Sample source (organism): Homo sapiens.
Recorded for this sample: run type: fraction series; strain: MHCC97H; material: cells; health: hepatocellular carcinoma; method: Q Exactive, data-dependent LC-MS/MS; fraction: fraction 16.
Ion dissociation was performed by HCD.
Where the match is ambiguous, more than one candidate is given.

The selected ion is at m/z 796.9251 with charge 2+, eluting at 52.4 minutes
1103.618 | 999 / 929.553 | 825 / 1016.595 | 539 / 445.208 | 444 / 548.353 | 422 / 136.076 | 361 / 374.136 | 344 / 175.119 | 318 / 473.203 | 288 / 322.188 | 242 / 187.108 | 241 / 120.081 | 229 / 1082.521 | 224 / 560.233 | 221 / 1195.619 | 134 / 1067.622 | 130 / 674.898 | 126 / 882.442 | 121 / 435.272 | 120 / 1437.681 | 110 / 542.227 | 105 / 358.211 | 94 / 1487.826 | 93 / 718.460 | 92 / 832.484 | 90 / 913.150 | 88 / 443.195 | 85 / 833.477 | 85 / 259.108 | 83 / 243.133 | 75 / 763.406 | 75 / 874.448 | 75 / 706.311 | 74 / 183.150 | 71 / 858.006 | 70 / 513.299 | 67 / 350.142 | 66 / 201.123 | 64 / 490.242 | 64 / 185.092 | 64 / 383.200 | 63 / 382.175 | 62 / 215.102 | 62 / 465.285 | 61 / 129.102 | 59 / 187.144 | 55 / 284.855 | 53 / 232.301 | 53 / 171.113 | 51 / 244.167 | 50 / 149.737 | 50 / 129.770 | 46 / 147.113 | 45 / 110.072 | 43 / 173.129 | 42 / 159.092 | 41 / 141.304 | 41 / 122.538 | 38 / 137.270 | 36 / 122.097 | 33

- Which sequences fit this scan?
  QFDVSSPNGILLFR (0.99)

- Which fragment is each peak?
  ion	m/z
y1	175.119
y2	322.188
y3	435.272
y4	548.353
y6	718.460
y8	929.553
y8++	465.285
y9	1016.595
y10	1103.618
b2-NH3	259.108
b3-NH3	374.136
b4-NH3	473.203
b5-NH3	560.233
internal-GI	171.113
internal-SP	185.092
internal-VS	187.108
internal-DV	215.102
imm(F)	120.081